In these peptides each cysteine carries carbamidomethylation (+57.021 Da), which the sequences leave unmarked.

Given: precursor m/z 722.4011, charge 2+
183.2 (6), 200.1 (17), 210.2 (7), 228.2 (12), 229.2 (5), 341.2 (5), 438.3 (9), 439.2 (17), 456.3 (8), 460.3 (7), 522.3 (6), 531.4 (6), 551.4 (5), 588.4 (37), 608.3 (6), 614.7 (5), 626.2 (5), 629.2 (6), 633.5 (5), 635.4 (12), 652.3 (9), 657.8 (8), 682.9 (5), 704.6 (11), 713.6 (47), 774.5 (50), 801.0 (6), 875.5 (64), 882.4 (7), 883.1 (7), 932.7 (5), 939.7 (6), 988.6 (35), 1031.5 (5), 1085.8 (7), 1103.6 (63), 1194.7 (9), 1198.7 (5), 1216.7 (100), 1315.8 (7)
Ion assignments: 460.3 (y4), 531.4 (y5 +A), 588.4 (y6 +G), 774.5 (y7 +W), 875.5 (y8 +T), 988.6 (y9 +L), 1103.6 (y10 +D), 1216.7 (y11 +I), 1315.8 (y12 +V), 228.2 (b2 +QV), 341.2 (b3 +I), 456.3 (b4 +D), 1085.8 (y10-H2O), 1198.7 (y11-H2O), 210.2 (b2-H2O), 438.3 (b4-H2O), 439.2 (b4-NH3), 551.4 (b5-H2O), 652.3 (b6-H2O), 200.1 (a2), 713.6 (precursor-H2O++)
Putative peptide: QVIDLTWGAALTR
ID confidence: high, 99%
Theoretical neutral mass: 1442.7882 Da
Bond coverage: 9 of 12
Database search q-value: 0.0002
Precursor neutral mass: 1442.788 Da
Order not fixed by the main ion series: A10-R13

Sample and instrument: Conditions of this sample: run type: fraction series; organism: Candidatus Nanohaloarchaeum antarcticus with Halorubrum lacusprofundi (enrichment co-culture); material: cells (whole cell protein extract); extract: SDS-PAGE gel slice, in-gel trypsin digest; fraction: gel slice 95-175 kDa. enzyme=trypsin. MS used: Orbitrap Fusion Lumos. Expect fragment mass errors of up to 0.5 m/z.